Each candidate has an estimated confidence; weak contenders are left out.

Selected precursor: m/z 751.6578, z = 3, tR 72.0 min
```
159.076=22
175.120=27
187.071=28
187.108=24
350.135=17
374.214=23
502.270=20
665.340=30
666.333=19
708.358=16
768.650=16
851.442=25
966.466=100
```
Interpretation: DAYSFDSSDEGLDVSYQAQR
Confidence in the match: 90%
Could also be: none found
Calculated monoisotopic mass: 2251.9505 Da
Mass error: +0.5 ppm
Explained intensity: 86%
Bonds covered: 8 of 19
Neutral mass: 2251.952 Da
Peak annotations:
mz,ion
966.47,y8
665.34,y5
187.07,b2
175.12,y1
851.44,y7
187.11,int(VS)
374.21,y3
159.08,a2
502.27,y4
350.14,b3

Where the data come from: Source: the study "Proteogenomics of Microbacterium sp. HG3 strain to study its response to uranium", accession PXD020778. The sample was obtained from Microbacterium sp. Sample details: strain: HG3. Proteolysis was carried out with trypsin. Instrument: Q Exactive HF.